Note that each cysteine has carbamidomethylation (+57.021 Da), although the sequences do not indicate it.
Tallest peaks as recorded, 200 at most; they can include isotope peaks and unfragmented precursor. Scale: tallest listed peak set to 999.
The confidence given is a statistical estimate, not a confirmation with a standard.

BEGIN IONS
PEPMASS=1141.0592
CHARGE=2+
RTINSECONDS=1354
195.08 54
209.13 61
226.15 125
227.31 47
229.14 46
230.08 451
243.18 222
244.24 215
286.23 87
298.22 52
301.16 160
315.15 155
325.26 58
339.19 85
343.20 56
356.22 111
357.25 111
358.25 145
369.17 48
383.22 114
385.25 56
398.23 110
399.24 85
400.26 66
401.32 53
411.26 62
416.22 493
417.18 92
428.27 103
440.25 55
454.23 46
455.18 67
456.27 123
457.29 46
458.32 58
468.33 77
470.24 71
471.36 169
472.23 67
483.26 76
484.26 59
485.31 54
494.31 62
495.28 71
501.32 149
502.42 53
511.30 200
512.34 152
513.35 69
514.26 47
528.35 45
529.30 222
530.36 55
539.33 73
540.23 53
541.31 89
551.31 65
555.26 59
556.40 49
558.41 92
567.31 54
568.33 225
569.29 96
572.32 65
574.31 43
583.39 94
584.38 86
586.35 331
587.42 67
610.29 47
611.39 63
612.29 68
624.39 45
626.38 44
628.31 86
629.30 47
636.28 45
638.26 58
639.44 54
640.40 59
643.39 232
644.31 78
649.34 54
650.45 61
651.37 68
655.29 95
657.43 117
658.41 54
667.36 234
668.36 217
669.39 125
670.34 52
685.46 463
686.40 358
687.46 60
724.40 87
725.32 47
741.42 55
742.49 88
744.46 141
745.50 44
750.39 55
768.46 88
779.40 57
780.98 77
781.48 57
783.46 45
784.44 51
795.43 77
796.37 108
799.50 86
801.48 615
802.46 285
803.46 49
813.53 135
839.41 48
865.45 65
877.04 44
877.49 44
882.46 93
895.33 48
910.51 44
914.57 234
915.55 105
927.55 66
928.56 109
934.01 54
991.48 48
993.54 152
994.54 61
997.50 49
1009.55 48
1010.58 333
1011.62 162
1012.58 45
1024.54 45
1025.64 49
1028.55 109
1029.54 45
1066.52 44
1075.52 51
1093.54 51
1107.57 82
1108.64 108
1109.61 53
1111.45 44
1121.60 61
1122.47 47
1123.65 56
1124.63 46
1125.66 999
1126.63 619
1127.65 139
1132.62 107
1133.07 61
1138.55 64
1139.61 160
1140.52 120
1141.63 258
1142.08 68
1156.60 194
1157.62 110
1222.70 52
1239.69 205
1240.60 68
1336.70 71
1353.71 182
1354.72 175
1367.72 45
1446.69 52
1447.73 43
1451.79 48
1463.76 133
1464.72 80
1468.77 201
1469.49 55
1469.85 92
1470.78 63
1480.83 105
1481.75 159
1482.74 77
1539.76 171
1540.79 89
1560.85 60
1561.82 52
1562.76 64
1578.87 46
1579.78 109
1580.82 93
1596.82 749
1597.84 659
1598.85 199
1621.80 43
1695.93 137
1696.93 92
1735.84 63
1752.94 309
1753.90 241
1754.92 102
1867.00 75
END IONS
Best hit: TQADLGVGADNNPNLGTGDLNKP 99%
Chemical formula: C94H153N29O37 | Matched intensity: 59% | Organism: Nitrosopumilus maritimus | Residues whose order the peaks leave open: T1-Q2, G18-D19, K22-P23
What each peak is:
226.15	y2-18
230.08	b2
244.24	y2
301.16	b3
358.25	y3
398.23	b4-18
416.22	b4
417.18	b4 iso1
471.36	y4
472.23	y4 iso1
501.32	a5
511.30	b5-18
529.30	b5
530.36	b5 iso1
558.41	a6
568.33	b6-18 or y5-18
586.35	y5 or b6
626.38	y6-17
643.39	y6
644.31	y6 iso1
657.43	a7
667.36	b7-18
685.46	b7
724.40	b8-18
742.49	b8
744.46	y7
745.50	y7 iso1
783.46	y8-18
784.44	y8-17
795.43	b9-18
796.37	b9-17
801.48	y8
802.46	y8 iso1
813.53	b9
910.51	b10-18
914.57	y9
915.55	y9 iso1
928.56	b10
1010.58	y10-18
1011.62	y10-18 iso1
1024.54	b11-18
1028.55	y10
1029.54	y10 iso1
1108.64	y11-17
1109.61	y11-17 iso1
1125.66	y11
1126.63	y11 iso1
1138.55	b12-18
1156.60	b12
1157.62	b12 iso1
1222.70	y12-17
1239.69	y12
1240.60	y12 iso1
1336.70	y13-17
1353.71	y13
1354.72	y13 iso1
1367.72	b14
1451.79	y14-17
1463.76	b15-17
1464.72	b15-17 iso1
1468.77	y14
1480.83	b15
1539.76	y15
1540.79	y15 iso1
1578.87	y16-18
1579.78	y16-17
1580.82	y16-17 iso1
1596.82	y16
1597.84	y16 iso1
1621.80	b17-17
1695.93	y17
1696.93	y17 iso1
1735.84	y18-17
1752.94	y18
1753.90	y18 iso1

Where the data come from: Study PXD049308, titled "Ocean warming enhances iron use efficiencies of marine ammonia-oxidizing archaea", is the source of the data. The biological material was derived from Nitrosopumilus maritimus SCM1. Conditions of this sample: strain: SCM1; material: whole cells; medium: trace metal clean medium with 1 mM ammonia. The digest was prepared with trypsin. Instrument for these spectra: Orbitrap Fusion. MS2 resolution: low (0.5 m/z tolerance).